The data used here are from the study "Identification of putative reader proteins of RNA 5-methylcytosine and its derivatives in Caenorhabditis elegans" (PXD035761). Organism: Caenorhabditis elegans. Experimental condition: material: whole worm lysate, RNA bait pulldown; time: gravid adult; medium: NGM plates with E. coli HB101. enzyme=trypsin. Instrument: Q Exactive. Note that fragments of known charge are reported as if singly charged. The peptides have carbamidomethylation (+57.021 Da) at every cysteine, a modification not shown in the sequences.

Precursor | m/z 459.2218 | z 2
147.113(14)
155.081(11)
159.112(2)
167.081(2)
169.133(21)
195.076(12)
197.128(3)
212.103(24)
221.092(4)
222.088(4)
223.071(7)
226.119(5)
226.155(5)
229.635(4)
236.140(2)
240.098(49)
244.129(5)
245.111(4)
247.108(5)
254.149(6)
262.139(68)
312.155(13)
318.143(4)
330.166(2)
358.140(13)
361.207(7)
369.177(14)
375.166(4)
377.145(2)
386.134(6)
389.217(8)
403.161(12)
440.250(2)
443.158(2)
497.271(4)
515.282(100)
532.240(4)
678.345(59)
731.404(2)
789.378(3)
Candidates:
1. [-17.0265]-QQYGPVDK (confident)
Formula: C41H60N10O14
Backbone bonds with an ion: 6 of 7
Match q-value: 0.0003
Protein match: Pyruvate carboxylase 1 (pyc-1, O17732)
Protein positions: 1021-1028
Protein's organism: Caenorhabditis elegans
Stretches of unproven order: Q1-Q2
Peak annotations: 147.11 is y1; 262.14 is y2; 361.21 is y3; 229.64 is y4++; 515.28 is y5; 678.35 is y6; 240.10 is b2; 403.16 is b3; 244.13 is y2-H2O; 245.11 is y2-NH3; 440.25 is y4-H2O; 497.27 is y5-H2O; 789.38 is y7-NH3; 222.09 is b2-H2O; 223.07 is b2-NH3; 386.13 is b3-NH3; 443.16 is b4-NH3; 212.10 is a2; 375.17 is a3; 155.08 is internal-GP; 169.13 is internal-PV-CO; 197.13 is internal-PV; 221.09 is internal-YG; 254.15 is internal-GPV; 312.16 is internal-PVD; 318.14 is internal-YGP; 369.18 is internal-GPVD